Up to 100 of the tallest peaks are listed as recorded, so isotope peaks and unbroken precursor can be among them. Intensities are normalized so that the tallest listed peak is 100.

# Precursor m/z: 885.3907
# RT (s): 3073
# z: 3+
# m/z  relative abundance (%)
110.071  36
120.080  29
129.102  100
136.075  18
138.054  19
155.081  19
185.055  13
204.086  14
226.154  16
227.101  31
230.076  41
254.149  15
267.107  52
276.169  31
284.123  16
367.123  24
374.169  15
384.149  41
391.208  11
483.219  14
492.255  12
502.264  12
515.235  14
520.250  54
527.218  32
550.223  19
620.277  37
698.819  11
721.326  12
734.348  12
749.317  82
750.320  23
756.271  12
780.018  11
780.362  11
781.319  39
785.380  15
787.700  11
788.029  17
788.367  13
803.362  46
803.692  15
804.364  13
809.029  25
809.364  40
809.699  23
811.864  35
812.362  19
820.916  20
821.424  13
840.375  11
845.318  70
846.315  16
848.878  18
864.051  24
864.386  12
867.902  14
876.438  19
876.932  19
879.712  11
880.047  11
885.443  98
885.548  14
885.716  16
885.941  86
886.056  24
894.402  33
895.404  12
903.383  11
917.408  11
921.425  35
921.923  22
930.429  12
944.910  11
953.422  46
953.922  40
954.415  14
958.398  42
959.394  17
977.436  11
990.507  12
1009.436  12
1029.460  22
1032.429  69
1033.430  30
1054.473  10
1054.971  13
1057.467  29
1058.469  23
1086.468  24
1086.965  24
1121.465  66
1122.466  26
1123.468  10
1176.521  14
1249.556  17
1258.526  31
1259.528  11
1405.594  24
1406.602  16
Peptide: DNPGVHEPGEPEFKYIGNM[Oxidation]HGNEA
Certainty: 99%
PTMs: oxidation on M19
Chemical formula: C114H164N32O40S
Calculated mass: 2653.1503 Da
Mass error: -0.0 ppm
Protein: Carboxypeptidase E (CPE, P16870)
Protein positions: 95-118
Organism: Homo sapiens
Measured neutral mass: 2653.150 Da
Residues the ladder does not order: D1-N2, P3-G4, P8-G9, P11-E12, G17-M19, H20-A24
Peak annotations:
110.07 imm(H)
120.08 imm(F)
136.08 imm(Y)
155.08 PG internal
227.10 EP internal
230.08 b2
254.15 PGV internal
267.11 HE internal
276.17 FK internal
284.12 EPG internal
367.12 b4-NH3
374.17 PEF internal
384.15 b4
391.21 PGVH internal
483.22 b5
502.26 PEFK internal
520.25 PGVHE internal
527.22 y5
620.28 b6
698.82 y12++
721.33 a7
749.32 b7
750.32 b7 iso1
781.32 y8-CH4SO
809.03 y22+++
809.36 y22+++ iso1
809.70 y22+++ iso2
811.86 y14++
812.36 y14++ iso1
840.38 b15-NH3++
845.32 y8
846.32 y8 iso1
848.88 b15++
864.05 parent-CH4SO+++
864.39 parent-CH4SO+++ iso1
879.71 parent-NH3+++
880.05 parent-NH3+++ iso1
894.40 y9-CH4SO
895.40 y9-CH4SO iso1
903.38 b9
921.43 y17-CH4SO++
921.92 y17-CH4SO++ iso1
944.91 y17-NH3++
953.42 y17++
953.92 y17++ iso1
954.42 y17++ iso2
958.40 y9
959.39 y9 iso1
1009.44 y18-NH3++
1032.43 b10
1033.43 b10 iso1
1054.47 y19-CH4SO++
1054.97 y19-CH4SO++ iso1
1057.47 y10-CH4SO
1058.47 y10-CH4SO iso1
1086.47 y19++
1086.97 y19++ iso1
1121.47 y10
1122.47 y10 iso1
1123.47 y10 iso2
1249.56 y11
1258.53 b12
1259.53 b12 iso1
1405.59 b13
1406.60 b13 iso1

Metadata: The material is from Homo sapiens. The sample: material: tumor tissue; clinical group: clear cell renal cell carcinoma; extract: HLA class II peptides (Tü39 and L243 immunoprecipitation). The peptides went into the measurement without being digested by a protease. Fragment spectra were generated by HCD and measured on LTQ Orbitrap.